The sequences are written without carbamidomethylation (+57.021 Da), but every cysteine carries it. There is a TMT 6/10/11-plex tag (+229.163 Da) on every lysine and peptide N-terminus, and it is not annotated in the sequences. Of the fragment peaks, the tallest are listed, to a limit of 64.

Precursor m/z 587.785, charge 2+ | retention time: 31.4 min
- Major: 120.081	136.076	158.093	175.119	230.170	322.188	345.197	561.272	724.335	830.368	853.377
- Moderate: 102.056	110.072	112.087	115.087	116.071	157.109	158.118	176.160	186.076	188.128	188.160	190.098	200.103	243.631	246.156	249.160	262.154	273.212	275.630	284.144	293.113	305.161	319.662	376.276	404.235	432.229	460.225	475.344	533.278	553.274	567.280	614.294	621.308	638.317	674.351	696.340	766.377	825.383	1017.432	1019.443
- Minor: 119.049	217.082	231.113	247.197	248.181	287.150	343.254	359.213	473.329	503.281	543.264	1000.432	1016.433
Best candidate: DSEYQ(+0.98)FR (prob. 0.99)
Modifications: deamidation on Q5
Formula: C49[13C]4H76N11[15N]O18
Calculated mass: 1173.5505 Da
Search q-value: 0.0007
From protein: Titin (Ttn, A2ASS6)
Species: Mus musculus
Order not fixed by the main ion series: none
Ion assignments: 102.056 [imm E] | 112.087 [imm R-NH3] | 120.081 [imm F] | 136.076 [imm Y] | 157.109 [y1-H2O] | 158.093 [y1-NH3] | 175.119 [y1] | 217.082 [internal SE] | 230.170 [intact tag] | 293.113 [internal EY] | 305.161 [y2-NH3] | 322.188 [y2] | 345.197 [b1] | 404.235 [a2] | 432.229 [b2] | 533.278 [a3] | 543.264 [b3-H2O] | 561.272 [b3] | 614.294 [y4] | 696.340 [a4] | 724.335 [b4] | 825.383 [a5] | 830.368 [y6] | 853.377 [b5]

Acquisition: Taxonomy: Mus musculus. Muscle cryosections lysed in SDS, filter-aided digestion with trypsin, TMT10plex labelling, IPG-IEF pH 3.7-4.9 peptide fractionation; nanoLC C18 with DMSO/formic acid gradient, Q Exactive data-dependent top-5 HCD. Experimental condition: strain: C57BL/6 background; material: tibialis anterior muscle; health: mixed: healthy and Duchenne muscular dystrophy models; time: 16 weeks of age; multiplexed genotypes: wild type, mdx, mdx52 (3 mice each); fraction: IEF fraction 20. Proteins were cut into peptides with trypsin. Mass spectrometer Q Exactive, fragmentation HCD.